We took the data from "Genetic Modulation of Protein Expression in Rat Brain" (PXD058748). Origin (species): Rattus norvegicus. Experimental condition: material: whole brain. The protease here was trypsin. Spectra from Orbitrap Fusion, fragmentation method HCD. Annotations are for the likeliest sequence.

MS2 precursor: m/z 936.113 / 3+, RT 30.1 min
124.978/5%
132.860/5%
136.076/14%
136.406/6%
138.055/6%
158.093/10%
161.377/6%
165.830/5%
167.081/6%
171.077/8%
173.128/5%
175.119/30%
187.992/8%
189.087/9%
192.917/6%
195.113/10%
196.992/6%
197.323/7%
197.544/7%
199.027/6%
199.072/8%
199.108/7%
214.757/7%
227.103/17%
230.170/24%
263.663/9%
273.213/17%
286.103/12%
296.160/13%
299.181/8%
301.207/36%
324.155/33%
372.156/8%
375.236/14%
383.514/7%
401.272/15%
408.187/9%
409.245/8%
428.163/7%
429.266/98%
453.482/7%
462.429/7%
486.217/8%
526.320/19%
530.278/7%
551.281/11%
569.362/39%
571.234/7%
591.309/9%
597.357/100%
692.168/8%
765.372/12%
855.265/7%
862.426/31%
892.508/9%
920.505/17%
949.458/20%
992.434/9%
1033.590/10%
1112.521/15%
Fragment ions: y1 +R = 175.119; y3 +TV = 375.236; y5 +SE = 591.309; y5²⁺ = 296.160; y7 +SS = 765.372; y8 +P = 862.426; y9 +S = 949.458; y10 +Y = 1112.521; b1 +(tmt)-A = 301.207; b2 +Q = 429.266; b3 +P = 526.320; b4 +A = 597.357; b7 +PPE = 920.505; b8 +L = 1033.590; y1-NH3 = 158.093; a1 = 273.213; a2 = 401.272; a4 = 569.362; a7 = 892.508; internal PP = 195.113; internal PE-CO = 199.108; internal PE = 227.103; internal PPE = 324.155; internal PPELN = 551.281; Imm-Y = 136.076; cleaved tag = 230.170
Possible sequences: {"(tmt)-AQPAPPELNSESEDYSPSSSETVR": "very high"}
Formula: C115[13C]4H185N30[15N]O47
Monoisotopic mass: 2805.3144 Da
Explained intensity: 72%
Bonds covered: 13 of 23
Source protein: Serine/threonine-protein kinase DCLK1 (Dclk1, O08875)
Residues: 404-427
Protein's organism: Rattus norvegicus